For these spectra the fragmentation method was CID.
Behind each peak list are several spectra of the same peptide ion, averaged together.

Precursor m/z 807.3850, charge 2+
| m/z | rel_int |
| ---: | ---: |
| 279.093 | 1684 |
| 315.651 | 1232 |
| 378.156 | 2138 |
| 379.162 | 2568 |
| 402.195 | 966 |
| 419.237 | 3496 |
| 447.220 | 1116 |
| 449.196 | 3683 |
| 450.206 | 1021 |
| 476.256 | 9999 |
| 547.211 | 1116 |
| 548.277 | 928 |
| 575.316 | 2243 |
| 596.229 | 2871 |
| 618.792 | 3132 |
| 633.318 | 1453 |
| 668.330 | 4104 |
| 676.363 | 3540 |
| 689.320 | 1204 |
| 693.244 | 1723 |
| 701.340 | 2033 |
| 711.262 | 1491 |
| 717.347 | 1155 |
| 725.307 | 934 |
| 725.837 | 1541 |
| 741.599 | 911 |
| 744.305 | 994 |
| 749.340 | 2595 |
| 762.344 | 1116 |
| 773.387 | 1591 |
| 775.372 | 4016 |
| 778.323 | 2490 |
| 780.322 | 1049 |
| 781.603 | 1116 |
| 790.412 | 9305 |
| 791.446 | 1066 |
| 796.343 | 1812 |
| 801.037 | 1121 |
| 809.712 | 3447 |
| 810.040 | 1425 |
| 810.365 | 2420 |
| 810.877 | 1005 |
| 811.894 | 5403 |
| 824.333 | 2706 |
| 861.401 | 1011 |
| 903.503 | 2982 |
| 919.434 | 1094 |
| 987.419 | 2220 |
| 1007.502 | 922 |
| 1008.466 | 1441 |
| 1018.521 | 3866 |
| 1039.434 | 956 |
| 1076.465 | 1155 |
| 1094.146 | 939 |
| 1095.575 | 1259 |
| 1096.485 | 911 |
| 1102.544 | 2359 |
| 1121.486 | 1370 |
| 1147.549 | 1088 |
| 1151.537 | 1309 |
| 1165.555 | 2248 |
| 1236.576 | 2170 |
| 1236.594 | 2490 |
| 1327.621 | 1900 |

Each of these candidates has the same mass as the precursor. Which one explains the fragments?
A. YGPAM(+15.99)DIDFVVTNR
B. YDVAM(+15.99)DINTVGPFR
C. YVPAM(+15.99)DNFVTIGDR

It is B, YDVAM(+15.99)DINTVGPFR.

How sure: confident, 99%
Interpreted peaks: b(2) (279.093), b(3) (378.156), y(3)-NH3 (402.195), y(3) (419.237), b(4) (449.196), b(4) iso1 (450.206), y(4) (476.256), y(5) (575.316), b(5) (596.229), y(11)^2 (618.792), y(12)^2 (668.330), y(6) (676.363), b(6)-H2O (693.244), b(6) (711.262), y(13)-NH3^2 (717.347), y(13)^2 (725.837), y(7)-NH3 (773.387), p-CH4SO^2 (775.372), y(7) (790.412), a(7) (796.343), b(7) (824.333), y(8) (903.503), y(9) (1018.521), b(9) (1039.434), b(10)-NH3 (1121.486), y(10)-H2O (1147.549), y(10) (1165.555), y(11) (1236.594)